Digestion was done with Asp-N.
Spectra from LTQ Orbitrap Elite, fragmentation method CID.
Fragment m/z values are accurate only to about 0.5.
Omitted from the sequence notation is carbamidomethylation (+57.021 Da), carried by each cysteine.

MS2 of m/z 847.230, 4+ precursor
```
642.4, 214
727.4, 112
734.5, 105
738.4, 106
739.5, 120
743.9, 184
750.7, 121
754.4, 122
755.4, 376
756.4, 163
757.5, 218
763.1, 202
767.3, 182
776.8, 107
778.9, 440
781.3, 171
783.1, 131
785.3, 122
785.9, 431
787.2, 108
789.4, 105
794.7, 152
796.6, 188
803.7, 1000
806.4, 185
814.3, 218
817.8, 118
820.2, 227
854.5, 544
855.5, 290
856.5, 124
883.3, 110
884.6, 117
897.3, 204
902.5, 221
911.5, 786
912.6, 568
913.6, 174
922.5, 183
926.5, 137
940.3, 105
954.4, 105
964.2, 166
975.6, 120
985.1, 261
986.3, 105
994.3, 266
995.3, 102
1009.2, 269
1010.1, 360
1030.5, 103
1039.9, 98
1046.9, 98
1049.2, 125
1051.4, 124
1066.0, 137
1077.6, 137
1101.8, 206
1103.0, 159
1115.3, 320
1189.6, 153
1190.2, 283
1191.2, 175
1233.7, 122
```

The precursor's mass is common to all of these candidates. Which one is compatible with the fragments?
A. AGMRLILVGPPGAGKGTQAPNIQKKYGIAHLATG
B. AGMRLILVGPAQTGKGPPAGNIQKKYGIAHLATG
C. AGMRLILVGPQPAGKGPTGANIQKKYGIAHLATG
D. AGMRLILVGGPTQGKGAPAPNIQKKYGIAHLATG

Choose A, AGMRLILVGPPGAGKGTQAPNIQKKYGIAHLATG.

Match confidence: near certain, 99%
Fragment annotation:
mz,ion
642.4,b6
739.5,y8
755.4,b7
756.4,b7 isotope
854.5,b8
855.5,b8 isotope
902.5,y9
911.5,b9
912.6,b9 isotope
994.3,b21++
1030.5,y10
1189.6,y24++
1233.7,b13